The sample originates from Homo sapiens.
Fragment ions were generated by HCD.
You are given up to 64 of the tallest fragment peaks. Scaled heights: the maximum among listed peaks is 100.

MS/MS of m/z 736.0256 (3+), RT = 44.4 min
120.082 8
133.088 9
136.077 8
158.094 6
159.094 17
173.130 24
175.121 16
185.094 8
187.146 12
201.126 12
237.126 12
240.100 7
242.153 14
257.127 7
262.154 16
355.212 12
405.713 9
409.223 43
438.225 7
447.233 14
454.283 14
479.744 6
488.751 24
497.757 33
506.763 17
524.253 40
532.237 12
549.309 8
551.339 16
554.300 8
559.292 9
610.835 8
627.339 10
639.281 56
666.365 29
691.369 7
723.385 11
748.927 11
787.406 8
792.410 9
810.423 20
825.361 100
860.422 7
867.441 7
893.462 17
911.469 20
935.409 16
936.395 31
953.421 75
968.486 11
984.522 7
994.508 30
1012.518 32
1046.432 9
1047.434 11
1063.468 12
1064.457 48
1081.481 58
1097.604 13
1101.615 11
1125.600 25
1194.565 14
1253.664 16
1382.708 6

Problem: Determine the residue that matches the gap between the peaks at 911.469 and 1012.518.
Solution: For a gap of 101.049, the match is threonine (T), with residue mass 101.048.

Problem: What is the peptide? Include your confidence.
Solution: PTRVPDGSTTLQQWDDFSR
Estimated confidence: near certain, 99%
Not ruled out: none found

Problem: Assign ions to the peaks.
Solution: F immonium at 120.082; y1-17 at 158.094; W immonium at 159.094; y1 at 175.121; int LQ at 242.153; int QQ at 257.127; y2 at 262.154; b3 at 355.212; b8^2 at 405.713; y3 at 409.223; b9-18^2 at 447.233; b4 at 454.283; b10-18^2 at 497.757; b10^2 at 506.763; y4 at 524.253; y8-18^2 at 532.237; b5 at 551.339; b11-18^2 at 554.300; b12^2 at 627.339; y5 at 639.281; b6 at 666.365; b13^2 at 691.369; b7 at 723.385; b8-18 at 792.410; b8 at 810.423; y6 at 825.361; b9-18 at 893.462; b9 at 911.469; y7-18 at 935.409; y7-17 at 936.395; y7 at 953.421; a10 at 984.522; b10-18 at 994.508; b10 at 1012.518; y8-18 at 1063.468; y8-17 at 1064.457; y8 at 1081.481; a11 at 1097.604; b11 at 1125.600; y9 at 1194.565; b12 at 1253.664

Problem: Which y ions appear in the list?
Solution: y1, y2, y3, y4, y5, y6, y7, y8 and y9.

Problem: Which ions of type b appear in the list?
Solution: b3, b4, b5, b6, b7, b8, b9, b10, b11, b12 and b13.

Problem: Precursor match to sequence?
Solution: We calculate m/z 736.0223, so the error is +4.5 ppm.